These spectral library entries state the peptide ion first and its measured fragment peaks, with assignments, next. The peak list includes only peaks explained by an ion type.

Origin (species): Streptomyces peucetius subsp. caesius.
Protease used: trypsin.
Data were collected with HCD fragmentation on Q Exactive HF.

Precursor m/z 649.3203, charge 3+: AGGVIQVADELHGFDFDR
- 175.119 (86.72) "y1"
- 186.088 (50.20) "b3"
- 214.120 (62.40) "internal GGV"
- 257.161 (100.00) "a4"
- 285.157 (50.15) "b4"
- 316.115 (13.48) "internal ADE"
- 437.216 (38.28) "y3"
- 447.198 (24.37) "y7^2"
- 552.236 (14.10) "y4"
- 699.314 (17.41) "y5"
- 710.828 (28.78) "y12^2"
- 756.331 (81.30) "y6"
- 766.348 (32.69) "y13-17^2"
- 893.390 (57.08) "y7"
- 1006.473 (24.43) "y8"
- 1135.523 (14.06) "y9"
- 1250.542 (12.46) "y10"
- 1321.570 (36.33) "y11"
Est. probability: 99%